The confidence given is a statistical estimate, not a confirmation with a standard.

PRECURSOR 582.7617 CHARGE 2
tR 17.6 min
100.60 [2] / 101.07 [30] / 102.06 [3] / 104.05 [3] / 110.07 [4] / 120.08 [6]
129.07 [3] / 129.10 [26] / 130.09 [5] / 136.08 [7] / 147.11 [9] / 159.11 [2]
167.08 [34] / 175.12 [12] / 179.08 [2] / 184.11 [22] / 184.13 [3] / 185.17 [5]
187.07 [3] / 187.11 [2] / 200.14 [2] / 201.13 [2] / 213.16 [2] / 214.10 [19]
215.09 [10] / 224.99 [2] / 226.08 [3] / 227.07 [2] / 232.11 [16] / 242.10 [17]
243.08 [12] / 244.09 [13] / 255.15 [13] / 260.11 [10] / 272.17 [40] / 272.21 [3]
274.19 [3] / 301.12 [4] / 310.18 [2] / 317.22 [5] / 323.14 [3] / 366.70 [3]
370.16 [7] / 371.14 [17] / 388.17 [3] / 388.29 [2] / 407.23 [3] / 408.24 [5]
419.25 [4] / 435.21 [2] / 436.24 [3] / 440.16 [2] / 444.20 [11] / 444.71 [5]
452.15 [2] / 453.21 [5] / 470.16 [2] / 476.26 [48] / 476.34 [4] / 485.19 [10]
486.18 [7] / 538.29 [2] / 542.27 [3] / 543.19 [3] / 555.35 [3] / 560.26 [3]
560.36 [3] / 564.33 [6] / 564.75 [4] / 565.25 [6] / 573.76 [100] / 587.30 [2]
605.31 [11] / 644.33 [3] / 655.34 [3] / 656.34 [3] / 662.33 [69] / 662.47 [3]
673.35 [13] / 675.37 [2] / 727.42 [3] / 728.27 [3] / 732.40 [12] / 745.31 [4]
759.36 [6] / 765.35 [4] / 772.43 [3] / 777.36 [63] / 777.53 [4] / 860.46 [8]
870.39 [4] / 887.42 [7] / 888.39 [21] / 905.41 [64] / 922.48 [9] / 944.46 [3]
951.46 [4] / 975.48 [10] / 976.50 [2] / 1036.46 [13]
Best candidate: QMQDGEGFPR
Reliability: high
Theoretical neutral mass: 1163.5030 Da
Error: +5.1 ppm
Backbone bonds with an ion: 9 of 9
Source protein: CobQ/CobB/MinD/ParA nucleotide binding domain-containing protein (C3Y92_20610, A0A4P6HQS3)
Residues: 148-157
Observed mass: 1163.509 Da
Order not fixed by the main ion series: none
Peak annotations: 101.07 a1, 102.06 imm. E, 104.05 imm. M, 120.08 imm. F, 175.12 y1, 187.07 internal GE, 232.11 a2, 242.10 b2-H2O, 243.08 b2-NH3, 244.09 internal QD, 255.15 y2-NH3, 260.11 b2, 272.17 y2, 301.12 internal QDG, 370.16 b3-H2O, 371.14 b3-NH3, 388.17 b3, 419.25 y3, 444.20 y8-H2O²⁺, 453.21 y8²⁺, 476.26 y4, 485.19 b4-H2O, 543.19 b5-NH3, 573.76 precursor-H2O²⁺, 587.30 y5-H2O, 605.31 y5, 662.33 y6, 728.27 b7-H2O, 777.36 y7, 888.39 y8-NH3, 905.41 y8, 1036.46 y9

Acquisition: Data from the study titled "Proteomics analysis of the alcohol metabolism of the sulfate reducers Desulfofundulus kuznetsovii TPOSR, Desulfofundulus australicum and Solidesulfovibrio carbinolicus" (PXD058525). The protease here was trypsin. The peptide ions were fragmented by HCD; the mass spectrometer was Orbitrap Exploris 480.